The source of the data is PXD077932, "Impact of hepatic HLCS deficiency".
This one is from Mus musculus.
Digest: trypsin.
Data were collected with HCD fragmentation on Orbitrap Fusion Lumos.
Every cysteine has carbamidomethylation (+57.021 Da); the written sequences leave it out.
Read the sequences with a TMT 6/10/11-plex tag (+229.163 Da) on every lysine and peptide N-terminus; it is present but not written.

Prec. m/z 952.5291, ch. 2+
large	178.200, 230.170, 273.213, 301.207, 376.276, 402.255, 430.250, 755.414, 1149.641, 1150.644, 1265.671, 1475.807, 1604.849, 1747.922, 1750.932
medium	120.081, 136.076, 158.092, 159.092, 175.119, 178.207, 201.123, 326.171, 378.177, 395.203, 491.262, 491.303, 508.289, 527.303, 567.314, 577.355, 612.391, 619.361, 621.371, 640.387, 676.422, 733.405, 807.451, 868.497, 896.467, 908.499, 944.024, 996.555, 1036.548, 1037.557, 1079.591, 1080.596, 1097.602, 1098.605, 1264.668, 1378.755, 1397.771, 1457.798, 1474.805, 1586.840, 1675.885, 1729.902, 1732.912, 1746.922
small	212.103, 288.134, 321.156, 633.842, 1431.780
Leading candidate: AEPIDIQTWILGYR
How sure: confident, 99%
Lower-ranked matches: nothing close
Formula: C86[13C]4H139N20[15N]O24; Calculated mass: 1903.0406 Da; Share of listed intensity explained: 53%; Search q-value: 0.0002; Organism: Mus musculus; Order not shown by the fragments: G12-Y13
Interpreted peaks:
136.076: imm(Y)
158.092: y1-NH3
159.092: imm(W)
175.119: y1
230.170: tag ion
273.213: a1
288.134: int. TW
301.207: b1
321.156: y2-NH3
326.171: int. PID
378.177: y3-NH3
395.203: y3
402.255: a2
430.250: b2
491.262: y4-NH3
508.289: y4
527.303: b3
567.314: int. PIDIQ
612.391: a4
621.371: y5
640.387: b4
755.414: b5
807.451: y6
868.497: b6
908.499: y7
996.555: b7
1036.548: y8
1037.557: y8 iso1
1079.591: b8-H2O
1080.596: b8-H2O iso1
1097.602: b8
1098.605: b8 iso1
1149.641: y9
1264.668: y10
1265.671: b9-H2O
1378.755: b10-H2O
1474.805: y12